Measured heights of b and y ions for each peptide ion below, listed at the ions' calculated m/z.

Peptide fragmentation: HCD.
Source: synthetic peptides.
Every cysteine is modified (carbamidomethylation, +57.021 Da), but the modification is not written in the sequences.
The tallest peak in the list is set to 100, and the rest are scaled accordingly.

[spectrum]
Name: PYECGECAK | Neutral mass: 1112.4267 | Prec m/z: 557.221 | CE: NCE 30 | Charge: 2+
#Ion m/z,relative abundance (%),assignment
147.113,18,y1
218.150,10,y2
261.123,47,b2
378.181,20,y3
390.166,19,b3
508.694,3,y8^2
550.197,4,b4
564.245,21,y5
724.275,54,y6
736.261,10,b6
853.318,100,y7
1016.381,91,y8

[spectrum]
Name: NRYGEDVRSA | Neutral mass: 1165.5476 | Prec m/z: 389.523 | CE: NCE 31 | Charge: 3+
#Ion m/z,relative abundance (%),assignment
177.087,8,y2
271.151,43,b2
333.188,64,y3
432.257,100,y4
434.215,15,b3
491.236,51,b4
547.283,75,y5
620.279,12,b5
735.306,17,b6

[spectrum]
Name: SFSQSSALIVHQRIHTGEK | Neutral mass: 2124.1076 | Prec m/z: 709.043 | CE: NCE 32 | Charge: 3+
#Ion m/z,relative abundance (%),assignment
147.113,26,y1
235.108,52,b2
322.140,13,b3
434.225,12,y4
553.297,14,y9^2
602.831,16,y10^2
659.373,11,y11^2
715.915,11,y12^2
751.434,22,y13^2
794.950,47,y14^2
838.466,100,y15^2
902.495,25,y16^2
946.011,91,y17^2
1105.586,26,y9
1204.655,13,y10

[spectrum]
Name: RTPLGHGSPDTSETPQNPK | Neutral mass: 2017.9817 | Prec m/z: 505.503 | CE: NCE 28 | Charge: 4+
#Ion m/z,relative abundance (%),assignment
147.113,2,y1
244.166,5,y2
258.156,3,b2
292.164,31,y5^2
331.690,5,b6^2
342.687,10,y6^2
358.208,9,y3
360.201,5,b7^2
403.717,21,b8^2
468.293,3,b4
479.564,7,b14^3
486.267,7,y4
501.249,32,y9^2
509.757,43,b10^2
525.314,8,b5
560.281,28,b11^2
583.320,100,y5
603.797,17,b12^2
650.804,3,y12^2
662.373,7,b6
668.318,36,b13^2
684.367,30,y6
718.842,5,b14^2
719.395,4,b7
806.427,14,b8
813.410,12,y7
900.442,1,y8

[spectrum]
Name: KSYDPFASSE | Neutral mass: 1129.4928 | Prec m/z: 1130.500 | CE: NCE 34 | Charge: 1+
#Ion m/z,relative abundance (%),assignment
148.060,2,y1
216.134,5,b2
235.092,12,y2
322.124,6,y3
379.198,13,b3
393.162,11,y4
494.225,84,b4
540.230,6,y5
591.277,4,b5
637.283,100,y6
738.346,18,b6
752.310,6,y7
809.383,28,b7
896.415,12,b8
915.373,1,y8
983.447,4,b9

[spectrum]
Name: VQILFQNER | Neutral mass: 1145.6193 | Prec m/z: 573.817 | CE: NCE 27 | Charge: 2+
#Ion m/z,relative abundance (%),assignment
175.119,3,y1
228.134,94,b2
304.162,1,y2
341.218,31,b3
347.169,2,y5^2
403.711,2,y6^2
418.204,6,y3
454.302,5,b4
460.253,4,y7^2
524.283,5,y8^2
546.263,16,y4
601.371,1,b5
693.331,51,y5
729.429,1,b6
806.416,64,y6
919.500,100,y7
972.515,1,b8
1047.558,2,y8

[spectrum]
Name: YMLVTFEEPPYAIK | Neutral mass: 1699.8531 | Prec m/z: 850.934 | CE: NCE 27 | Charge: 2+
#Ion m/z,relative abundance (%),assignment
147.113,6,y1
260.197,7,y2
295.111,92,b2
331.234,8,y3
408.195,75,b3
494.297,2,y4
507.264,11,b4
547.282,2,y9^2
591.350,4,y5
597.806,3,y10^2
608.311,7,b5
647.340,1,y11^2
688.403,86,y6
703.882,2,y12^2
755.380,2,b6
817.445,24,y7
884.422,2,b7
946.488,33,y8
1013.465,3,b8
1093.556,45,y9
1110.518,1,b9
1194.604,100,y10
1207.570,1,b10
1293.672,34,y11
1370.634,1,b11
1406.757,16,y12
1441.671,1,b12
1537.797,1,y13
1554.755,1,b13

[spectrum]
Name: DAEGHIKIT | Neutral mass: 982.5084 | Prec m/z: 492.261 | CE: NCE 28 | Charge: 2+
#Ion m/z,relative abundance (%),assignment
120.066,45,y1
187.071,59,b2
233.150,37,y2
306.197,6,y5^2
316.114,18,b3
334.708,19,y6^2
361.245,26,y3
373.135,4,b4
376.190,26,b7^2
399.229,34,y7^2
432.732,100,b8^2
434.748,34,y8^2
474.329,19,y4
510.194,40,b5
611.388,12,y5
623.278,54,b6
668.409,31,y6
751.373,90,b7
797.452,23,y7
864.457,31,b8

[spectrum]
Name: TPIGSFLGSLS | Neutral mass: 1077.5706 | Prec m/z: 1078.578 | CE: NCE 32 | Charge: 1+
#Ion m/z,relative abundance (%),assignment
199.108,35,b2
219.134,8,y2
306.166,2,y3
312.192,39,b3
363.187,8,y4
369.213,48,b4
456.245,79,b5
476.271,17,y5
603.314,100,b6
623.340,14,y6
710.372,4,y7
716.398,75,b7
767.393,11,y8
773.419,35,b8
860.451,35,b9
880.477,4,y9
973.535,19,b10
977.530,21,y10

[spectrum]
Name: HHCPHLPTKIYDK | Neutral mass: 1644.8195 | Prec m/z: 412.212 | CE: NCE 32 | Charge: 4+
#Ion m/z,relative abundance (%),assignment
138.066,5,b2^2
147.113,49,y1
218.082,2,b3^2
262.140,57,y2
266.608,12,b4^2
269.647,4,y4^2
275.125,31,b2
333.695,2,y5^2
335.137,100,b5^2
384.219,2,y6^2
391.679,41,b6^2
407.882,5,b10^3
425.203,91,y3
432.745,20,y7^2
435.156,20,b3
440.206,9,b7^2
462.236,2,b11^3
489.287,4,y8^2
490.730,7,b8^2
532.208,16,b4
538.287,34,y4
554.777,8,b9^2
606.343,2,y10^2
666.382,10,y5
669.267,35,b5
767.430,11,y6
782.352,24,b6
864.483,12,y7

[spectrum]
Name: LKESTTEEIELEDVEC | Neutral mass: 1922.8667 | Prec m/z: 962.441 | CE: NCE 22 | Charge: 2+
#Ion m/z,relative abundance (%),assignment
179.048,68,y1
308.091,100,y2
522.186,34,y4
651.229,15,y5
759.365,46,b13^2
764.313,18,y6
789.399,20,b7
873.420,28,b15^2
893.356,22,y7
918.441,43,b8
1031.526,47,b9
1160.568,31,b10
1273.652,39,b11
1402.695,42,b12
1517.722,37,b13
1616.790,70,b14
1745.833,40,b15

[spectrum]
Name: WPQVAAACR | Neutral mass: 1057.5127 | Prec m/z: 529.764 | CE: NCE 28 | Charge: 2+
#Ion m/z,relative abundance (%),assignment
175.119,13,y1
239.116,6,y4^2
284.139,11,b2
388.198,4,y7^2
406.187,9,y3
412.198,8,b3
436.724,100,y8^2
477.224,14,y4
511.266,12,b4
548.261,40,y5
647.329,44,y6
653.341,6,b6
775.388,31,y7
872.441,34,y8

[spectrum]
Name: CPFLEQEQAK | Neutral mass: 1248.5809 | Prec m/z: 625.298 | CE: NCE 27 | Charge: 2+
#Ion m/z,relative abundance (%),assignment
147.113,24,y1
218.150,16,y2
258.091,18,b2
346.208,11,y3
405.159,59,b3
423.222,4,y7^2
475.251,12,y4
496.756,10,y8^2
518.243,20,b4
545.282,62,y9^2
603.310,28,y5
647.286,14,b5
732.352,100,y6
775.344,7,b6
845.436,65,y7
904.387,4,b7
992.505,74,y8
1032.446,4,b8
1089.557,14,y9
1103.483,3,b9

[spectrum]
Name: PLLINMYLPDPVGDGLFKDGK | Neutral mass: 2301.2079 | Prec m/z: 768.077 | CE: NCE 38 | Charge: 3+
#Ion m/z,relative abundance (%),assignment
147.113,27,y1
204.134,24,y2
211.144,100,b2
319.161,18,y3
324.228,61,b3
437.312,25,b4
447.256,19,y4
551.355,28,b5
566.803,25,y11^2
594.325,25,y5
682.396,48,b6
764.430,43,y7
845.459,24,b7
936.479,73,y9
1035.547,10,y10
1132.600,43,y11
1344.679,20,y13